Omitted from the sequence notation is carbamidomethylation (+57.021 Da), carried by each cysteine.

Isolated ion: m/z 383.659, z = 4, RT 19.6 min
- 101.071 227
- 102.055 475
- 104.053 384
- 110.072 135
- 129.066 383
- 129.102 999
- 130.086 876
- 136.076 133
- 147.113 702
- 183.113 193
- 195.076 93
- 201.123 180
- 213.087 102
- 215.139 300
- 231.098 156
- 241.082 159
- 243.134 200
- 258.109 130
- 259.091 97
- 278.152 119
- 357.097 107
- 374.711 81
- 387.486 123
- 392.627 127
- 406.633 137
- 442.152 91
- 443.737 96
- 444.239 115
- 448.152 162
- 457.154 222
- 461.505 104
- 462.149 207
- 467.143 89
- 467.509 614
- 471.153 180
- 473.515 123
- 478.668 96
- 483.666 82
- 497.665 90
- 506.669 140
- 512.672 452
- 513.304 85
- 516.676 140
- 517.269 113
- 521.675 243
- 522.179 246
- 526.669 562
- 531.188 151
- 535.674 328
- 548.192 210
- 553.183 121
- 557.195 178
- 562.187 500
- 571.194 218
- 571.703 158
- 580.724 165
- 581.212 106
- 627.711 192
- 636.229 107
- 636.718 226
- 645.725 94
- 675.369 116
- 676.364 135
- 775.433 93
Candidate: IEEVSSGPGCEAMK with a potassium ion in place of a proton (+37.956 Da) (unlocalised) 40%
Fragment annotation: 147.113 -> y1 | 278.152 -> y2 | 531.188 -> y10 2+ | 580.724 -> y11 2+ | 243.134 -> b2 | 129.102 -> y1-H2O | 130.086 -> y1-NH3 | 478.668 -> y9-H2O 2+ | 522.179 -> y10-H2O 2+ | 636.229 -> y12-H2O 2+ | 215.139 -> a2 | 102.055 -> immonium E | 104.053 -> immonium M

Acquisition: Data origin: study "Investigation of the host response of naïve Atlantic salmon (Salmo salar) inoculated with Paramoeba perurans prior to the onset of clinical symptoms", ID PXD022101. Sample organism: Salmo salar. Sample conditions: material: blood serum. The proteins were cleaved with trypsin. Mass spectrometer: Q Exactive. Fragmentation method: HCD.